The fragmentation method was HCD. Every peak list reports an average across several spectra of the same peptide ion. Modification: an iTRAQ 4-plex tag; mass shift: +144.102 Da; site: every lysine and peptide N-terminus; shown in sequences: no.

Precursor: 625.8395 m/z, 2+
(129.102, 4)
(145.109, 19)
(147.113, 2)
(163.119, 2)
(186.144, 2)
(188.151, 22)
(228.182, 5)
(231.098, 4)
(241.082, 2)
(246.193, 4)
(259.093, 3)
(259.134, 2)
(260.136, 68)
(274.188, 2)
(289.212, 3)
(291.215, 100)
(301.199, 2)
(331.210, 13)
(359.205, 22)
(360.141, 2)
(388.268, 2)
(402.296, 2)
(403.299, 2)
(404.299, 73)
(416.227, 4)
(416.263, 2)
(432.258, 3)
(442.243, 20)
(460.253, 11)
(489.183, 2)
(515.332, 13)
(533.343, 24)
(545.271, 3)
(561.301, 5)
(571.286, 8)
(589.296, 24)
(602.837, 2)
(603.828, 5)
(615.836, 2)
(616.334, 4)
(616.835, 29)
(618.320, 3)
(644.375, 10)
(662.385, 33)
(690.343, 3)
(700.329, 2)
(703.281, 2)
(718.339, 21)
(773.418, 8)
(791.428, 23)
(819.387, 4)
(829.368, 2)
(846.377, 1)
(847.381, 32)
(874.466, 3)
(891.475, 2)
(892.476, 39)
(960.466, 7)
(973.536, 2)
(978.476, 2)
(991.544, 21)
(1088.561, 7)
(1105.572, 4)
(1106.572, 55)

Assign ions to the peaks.
m/z 291.215: y1 +K
m/z 404.299: y2 +L
m/z 533.343: y3 +E
m/z 662.385: y4 +E
m/z 791.428: y5 +E
m/z 892.476: y6 +T
m/z 991.544: y7 +V
m/z 260.136: b1 +D
m/z 359.205: b2 +V
m/z 460.253: b3 +T
m/z 589.296: b4 +E
m/z 718.339: b5 +E
m/z 847.381: b6 +E
m/z 960.466: b7 +L
m/z 274.188: y1-NH3
m/z 515.332: y3-H2O
m/z 644.375: y4-H2O
m/z 773.418: y5-H2O
m/z 874.466: y6-H2O
m/z 973.536: y7-H2O
m/z 442.243: b3-H2O
m/z 571.286: b4-H2O
m/z 700.329: b5-H2O
m/z 829.368: b6-H2O
m/z 331.210: a2
m/z 432.258: a3
m/z 561.301: a4
m/z 690.343: a5
m/z 819.387: a6
m/z 616.835: p-H2O++
m/z 231.098: internal TE
m/z 241.082: internal EE-H2O
m/z 259.093: internal EE
m/z 360.141: internal TEE
m/z 489.183: internal TEEE
m/z 145.109: cleaved tag

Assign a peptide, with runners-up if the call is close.
DVTEEELK
Conf.: 99%